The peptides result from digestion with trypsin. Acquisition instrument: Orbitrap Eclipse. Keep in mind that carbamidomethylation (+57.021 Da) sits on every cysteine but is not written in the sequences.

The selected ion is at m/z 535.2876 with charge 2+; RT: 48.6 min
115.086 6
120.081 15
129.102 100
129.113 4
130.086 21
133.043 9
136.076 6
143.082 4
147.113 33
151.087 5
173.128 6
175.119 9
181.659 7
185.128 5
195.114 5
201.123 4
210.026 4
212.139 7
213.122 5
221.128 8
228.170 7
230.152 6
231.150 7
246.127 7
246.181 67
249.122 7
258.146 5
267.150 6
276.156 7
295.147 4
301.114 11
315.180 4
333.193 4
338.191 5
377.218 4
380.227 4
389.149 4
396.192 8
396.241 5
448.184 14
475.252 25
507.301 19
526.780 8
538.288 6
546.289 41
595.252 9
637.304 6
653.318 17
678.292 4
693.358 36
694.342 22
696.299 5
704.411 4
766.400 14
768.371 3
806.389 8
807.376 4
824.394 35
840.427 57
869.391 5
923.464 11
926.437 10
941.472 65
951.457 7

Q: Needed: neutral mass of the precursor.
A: 1068.561 Da, found by subtracting 1.00728 from the m/z and multiplying the difference by 2.

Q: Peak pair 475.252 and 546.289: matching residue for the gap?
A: A difference of 71.037 is observed; it matches alanine (A), residue mass 71.037.

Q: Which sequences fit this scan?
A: {"KTFFAGGDVK": "99%"}

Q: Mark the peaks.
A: 120.08 F immonium, 129.10 y1-H2O, 130.09 y1-NH3, 147.11 y1, 212.14 b2-H2O, 213.12 b2-NH3, 221.13 int TF-CO, 228.17 y2-H2O, 230.15 b2, 246.18 y2, 249.12 int TF, 267.15 int FF-CO, 295.15 int FF, 301.11 int AGGD, 377.22 b3, 396.19 int TFF, 475.25 y5, 526.78 parent-NH3 2+, 546.29 y6, 693.36 y7, 806.39 b8-H2O, 807.38 b8-NH3, 824.39 b8, 840.43 y8, 923.46 b9, 941.47 y9
Likely co-fragmented peptide: AACLDYVEK/2 at m/z 534.75, with 143.08 b2, 276.16 y2, 538.29 y4, 653.32 y5, 766.40 y6, 926.44 y7